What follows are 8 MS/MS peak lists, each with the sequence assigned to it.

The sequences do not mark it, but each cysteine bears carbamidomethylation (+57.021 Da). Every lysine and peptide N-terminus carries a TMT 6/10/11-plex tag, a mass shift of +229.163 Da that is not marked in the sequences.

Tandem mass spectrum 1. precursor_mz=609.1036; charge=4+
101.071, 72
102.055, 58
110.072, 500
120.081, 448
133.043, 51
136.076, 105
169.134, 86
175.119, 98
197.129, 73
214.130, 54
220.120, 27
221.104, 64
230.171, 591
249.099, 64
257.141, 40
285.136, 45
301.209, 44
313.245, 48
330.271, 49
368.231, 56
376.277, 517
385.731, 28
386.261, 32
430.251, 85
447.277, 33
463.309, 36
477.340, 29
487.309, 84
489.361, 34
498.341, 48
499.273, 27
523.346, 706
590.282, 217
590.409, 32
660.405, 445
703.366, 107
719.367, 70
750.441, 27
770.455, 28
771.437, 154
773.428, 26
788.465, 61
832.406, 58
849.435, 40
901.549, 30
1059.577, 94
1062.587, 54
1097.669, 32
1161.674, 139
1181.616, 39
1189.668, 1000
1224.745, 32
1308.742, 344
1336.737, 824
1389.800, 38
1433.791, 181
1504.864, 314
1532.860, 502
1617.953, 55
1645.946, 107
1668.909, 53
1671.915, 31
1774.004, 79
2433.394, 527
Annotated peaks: {"imm(Q)": 101.07, "imm(E)": 102.06, "imm(H)": 110.07, "imm(F)": 120.08, "imm(C(cam))": 133.04, "internal PV-CO": 169.13, "internal PV": 197.13, "intact tag": 230.17, "internal HF-CO": 257.14, "internal HF": 285.14, "b1": 301.21, "y1": 376.28, "b2": 430.25, "internal EK": 487.31, "y2": 523.35, "b3": 590.28, "y3": 660.41, "b4": 703.37, "y4-H2O": 770.46, "y4-NH3": 771.44, "y4": 788.47, "b5": 832.41, "y5": 901.55, "y7": 1097.67, "a6": 1161.67, "b6": 1189.67, "a7": 1308.74, "b7": 1336.74, "b8": 1433.79, "a9": 1504.86, "b9": 1532.86, "a10": 1617.95, "b10": 1645.95, "b11": 1774.00, "parent": 2433.39}
Proposed sequence: AECLEKFPVIQHFK (0.99)
Modified residues: only the fixed ones; Formula: C105[13C]12H184N23[15N]3O27S; Mass error: -0.2 ppm; Backbone bonds with an ion: 13 of 13

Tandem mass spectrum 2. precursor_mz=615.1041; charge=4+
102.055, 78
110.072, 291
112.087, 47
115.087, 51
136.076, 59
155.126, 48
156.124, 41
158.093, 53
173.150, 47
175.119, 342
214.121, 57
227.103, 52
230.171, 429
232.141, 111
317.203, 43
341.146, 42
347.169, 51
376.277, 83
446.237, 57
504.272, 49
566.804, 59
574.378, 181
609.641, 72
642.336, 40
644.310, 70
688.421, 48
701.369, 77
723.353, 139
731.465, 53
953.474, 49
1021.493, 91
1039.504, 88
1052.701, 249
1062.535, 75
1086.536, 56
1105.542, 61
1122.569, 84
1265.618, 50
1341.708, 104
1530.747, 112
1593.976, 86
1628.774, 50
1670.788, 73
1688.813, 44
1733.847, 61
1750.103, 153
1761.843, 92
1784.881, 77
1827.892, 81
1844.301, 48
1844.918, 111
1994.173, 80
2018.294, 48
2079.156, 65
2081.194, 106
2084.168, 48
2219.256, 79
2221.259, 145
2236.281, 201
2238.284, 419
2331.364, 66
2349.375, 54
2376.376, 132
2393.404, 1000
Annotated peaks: {"imm(E)": 102.06, "imm(R-NH3)": 112.09, "imm(Y)": 136.08, "y1-NH3": 158.09, "y1": 175.12, "intact tag": 230.17, "b4-CH4SO": 644.31, "y4": 1052.70, "b8-CH4SO": 1341.71, "y8": 1750.10, "y10": 1994.17, "y11": 2081.19}
Proposed sequence: M[Oxidation]SEDKPQDYKKR (0.90)
Modified residues: oxidation on M1; Formula: C96[13C]16H185N23[15N]4O31S; Mass error: +0.2 ppm; Backbone bonds with an ion: 5 of 11

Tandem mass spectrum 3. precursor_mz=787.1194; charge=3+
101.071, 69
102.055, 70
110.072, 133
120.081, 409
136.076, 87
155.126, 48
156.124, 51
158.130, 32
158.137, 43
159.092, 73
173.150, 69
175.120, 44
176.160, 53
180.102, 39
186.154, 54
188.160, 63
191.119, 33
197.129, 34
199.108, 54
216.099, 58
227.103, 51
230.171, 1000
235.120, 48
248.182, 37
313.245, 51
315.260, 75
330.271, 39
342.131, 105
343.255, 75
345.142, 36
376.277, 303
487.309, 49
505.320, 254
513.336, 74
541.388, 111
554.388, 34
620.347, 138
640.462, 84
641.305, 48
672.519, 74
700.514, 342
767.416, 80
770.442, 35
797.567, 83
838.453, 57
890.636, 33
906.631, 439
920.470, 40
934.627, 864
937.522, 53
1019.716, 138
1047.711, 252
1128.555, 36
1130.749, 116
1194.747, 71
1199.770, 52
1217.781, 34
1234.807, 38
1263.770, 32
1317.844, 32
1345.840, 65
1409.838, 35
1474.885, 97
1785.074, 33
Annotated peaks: {"imm(Q)": 101.07, "imm(E)": 102.06, "imm(H)": 110.07, "imm(Y)": 136.08, "intact tag": 230.17, "y1": 376.28, "y2": 513.34, "b3": 541.39, "b4": 640.46}
Proposed sequence: VLVVPAENYDYQILHK (0.90)
Modified residues: only the fixed ones; Formula: C105[13C]8H177N23[15N]2O29; Mass error: +0.4 ppm; Backbone bonds with an ion: 4 of 15

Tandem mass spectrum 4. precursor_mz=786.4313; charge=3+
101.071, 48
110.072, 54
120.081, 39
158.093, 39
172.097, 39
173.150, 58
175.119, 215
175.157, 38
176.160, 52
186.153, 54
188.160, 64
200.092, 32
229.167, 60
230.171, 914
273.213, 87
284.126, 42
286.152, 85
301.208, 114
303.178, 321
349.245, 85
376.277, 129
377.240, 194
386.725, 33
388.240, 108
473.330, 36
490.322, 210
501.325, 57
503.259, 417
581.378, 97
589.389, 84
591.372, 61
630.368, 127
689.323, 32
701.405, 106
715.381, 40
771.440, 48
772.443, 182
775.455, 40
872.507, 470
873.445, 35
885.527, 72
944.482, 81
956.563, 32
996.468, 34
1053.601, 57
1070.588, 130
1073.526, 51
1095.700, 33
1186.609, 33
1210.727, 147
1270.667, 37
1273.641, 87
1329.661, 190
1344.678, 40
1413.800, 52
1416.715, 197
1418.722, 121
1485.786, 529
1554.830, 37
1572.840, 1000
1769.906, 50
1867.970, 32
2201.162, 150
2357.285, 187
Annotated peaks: {"imm(F)": 120.08, "intact tag": 230.17, "internal PGE": 284.13, "a1": 349.25, "y1": 376.28, "b1": 377.24, "b2": 490.32, "y3": 589.39, "b3": 591.37, "y4-NH3": 701.41, "y5": 775.46, "y6": 872.51, "b5": 1095.70, "b6": 1210.73, "b8": 1485.79, "b12": 1867.97, "parent": 2357.29}
Proposed sequence: FLTFKDCDPGEVNK (0.99)
Modified residues: only the fixed ones; Formula: C98[13C]12H172N21[15N]3O30S; Mass error: +0.6 ppm; Backbone bonds with an ion: 10 of 13

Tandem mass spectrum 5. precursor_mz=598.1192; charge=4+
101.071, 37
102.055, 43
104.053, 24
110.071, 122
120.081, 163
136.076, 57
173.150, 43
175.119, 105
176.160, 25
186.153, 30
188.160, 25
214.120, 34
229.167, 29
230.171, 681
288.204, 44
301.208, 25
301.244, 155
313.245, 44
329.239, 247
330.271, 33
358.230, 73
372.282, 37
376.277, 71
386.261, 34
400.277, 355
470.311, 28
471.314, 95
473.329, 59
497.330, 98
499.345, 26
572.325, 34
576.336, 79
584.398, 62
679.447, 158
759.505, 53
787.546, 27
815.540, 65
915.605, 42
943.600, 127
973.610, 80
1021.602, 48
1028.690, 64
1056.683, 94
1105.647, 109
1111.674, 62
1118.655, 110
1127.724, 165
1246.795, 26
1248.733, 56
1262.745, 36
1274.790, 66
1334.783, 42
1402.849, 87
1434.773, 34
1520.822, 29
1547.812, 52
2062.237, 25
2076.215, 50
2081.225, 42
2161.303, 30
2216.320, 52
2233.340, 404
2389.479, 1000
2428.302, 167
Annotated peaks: {"imm(Q)": 101.07, "imm(E)": 102.06, "imm(F)": 120.08, "y1": 175.12, "intact tag": 230.17, "a1": 301.24, "b1": 329.24, "y4": 759.51, "a3": 787.55, "b3": 815.54, "a4": 915.61, "b4": 943.60, "a5": 1028.69, "b5": 1056.68, "b6": 1127.72, "a7": 1246.80, "y8": 1262.75, "b7": 1274.79, "b8": 1402.85}
Proposed sequence: VKEQLAFQVEQVKR (0.99)
Modified residues: only the fixed ones; Formula: C100[13C]12H188N25[15N]3O28; Mass error: +0.6 ppm; Backbone bonds with an ion: 9 of 13

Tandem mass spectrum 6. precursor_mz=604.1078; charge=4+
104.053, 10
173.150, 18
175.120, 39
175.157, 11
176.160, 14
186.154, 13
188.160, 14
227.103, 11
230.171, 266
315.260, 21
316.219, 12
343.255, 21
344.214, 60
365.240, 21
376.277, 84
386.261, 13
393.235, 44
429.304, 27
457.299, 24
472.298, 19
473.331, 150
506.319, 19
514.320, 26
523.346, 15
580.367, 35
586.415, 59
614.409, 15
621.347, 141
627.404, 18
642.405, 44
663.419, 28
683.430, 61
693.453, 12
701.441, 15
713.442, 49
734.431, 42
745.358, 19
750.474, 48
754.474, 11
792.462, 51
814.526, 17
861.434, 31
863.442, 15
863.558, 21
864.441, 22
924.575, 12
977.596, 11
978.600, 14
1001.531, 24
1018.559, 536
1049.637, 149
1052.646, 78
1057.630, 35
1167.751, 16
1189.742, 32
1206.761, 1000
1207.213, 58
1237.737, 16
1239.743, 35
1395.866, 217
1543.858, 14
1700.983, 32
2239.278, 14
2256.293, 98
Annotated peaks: {"imm(M)": 104.05, "y1": 175.12, "intact tag": 230.17, "a1": 315.26, "b1": 343.26, "b2": 472.30, "a4": 614.41, "b4": 642.41, "y3": 663.42, "internal PKLD": 683.43, "b5": 713.44, "y4": 792.46, "y6-NH3": 1001.53, "y6": 1018.56, "b7": 1167.75, "parent(2+)": 1207.21, "b9": 1395.87, "y10": 1700.98}
Proposed sequence: IEGLAPKLDPEEMKR (0.99)
Modified residues: only the fixed ones; Formula: C99[13C]12H188N23[15N]3O30S; Mass error: +0.1 ppm; Backbone bonds with an ion: 9 of 14

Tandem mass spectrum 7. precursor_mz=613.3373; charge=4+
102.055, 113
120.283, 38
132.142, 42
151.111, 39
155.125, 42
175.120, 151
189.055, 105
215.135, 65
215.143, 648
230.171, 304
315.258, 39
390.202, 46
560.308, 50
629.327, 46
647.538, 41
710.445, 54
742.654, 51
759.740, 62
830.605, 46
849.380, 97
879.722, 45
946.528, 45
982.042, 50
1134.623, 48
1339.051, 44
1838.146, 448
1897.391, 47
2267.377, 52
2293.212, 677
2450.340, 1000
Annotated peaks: {"imm(E)": 102.06, "y1": 175.12, "intact tag": 230.17, "b1": 390.20, "b3": 560.31, "b5": 849.38, "parent": 2450.34}
Proposed sequence: CVACETPKPGTCVKR (0.90)
Modified residues: only the fixed ones; Formula: C95[13C]12H183N26[15N]3O29S3; Mass error: -0.5 ppm; Backbone bonds with an ion: 4 of 14

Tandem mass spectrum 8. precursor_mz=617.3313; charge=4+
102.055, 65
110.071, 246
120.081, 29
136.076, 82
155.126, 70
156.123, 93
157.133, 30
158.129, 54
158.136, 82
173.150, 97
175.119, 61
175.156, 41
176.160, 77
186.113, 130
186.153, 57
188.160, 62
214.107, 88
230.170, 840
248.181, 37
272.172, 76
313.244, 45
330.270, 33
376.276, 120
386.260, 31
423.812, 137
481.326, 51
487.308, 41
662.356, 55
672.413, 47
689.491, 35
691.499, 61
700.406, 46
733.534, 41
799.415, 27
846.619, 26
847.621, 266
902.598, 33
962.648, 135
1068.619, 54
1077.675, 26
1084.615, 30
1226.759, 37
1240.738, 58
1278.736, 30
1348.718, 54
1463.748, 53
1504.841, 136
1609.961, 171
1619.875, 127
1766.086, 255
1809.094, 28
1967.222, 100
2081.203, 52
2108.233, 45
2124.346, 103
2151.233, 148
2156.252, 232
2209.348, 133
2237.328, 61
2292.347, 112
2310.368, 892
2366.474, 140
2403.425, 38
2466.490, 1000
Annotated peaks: {"imm(E)": 102.06, "imm(H)": 110.07, "imm(F)": 120.08, "imm(Y)": 136.08, "y1": 175.12, "intact tag": 230.17, "b4": 662.36, "b5": 799.42, "y6": 902.60, "y9": 1278.74, "y11": 1504.84}
Proposed sequence: TETTHYPENFDLKGSLR (0.90)
Modified residues: only the fixed ones; Formula: C104[13C]8H174N26[15N]2O34; Mass error: +0.2 ppm; Backbone bonds with an ion: 6 of 16

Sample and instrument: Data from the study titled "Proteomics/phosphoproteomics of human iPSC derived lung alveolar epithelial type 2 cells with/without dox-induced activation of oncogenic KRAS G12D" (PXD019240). Species of origin: Homo sapiens. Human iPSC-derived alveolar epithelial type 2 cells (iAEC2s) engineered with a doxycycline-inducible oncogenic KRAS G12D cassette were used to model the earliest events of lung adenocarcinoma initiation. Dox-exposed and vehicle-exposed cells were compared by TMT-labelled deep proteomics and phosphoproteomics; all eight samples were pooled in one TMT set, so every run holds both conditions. Digestion was done with trypsin. MS instrument: Q Exactive HF-X. Fragments with a clear isotope pattern were recalculated as singly charged ions.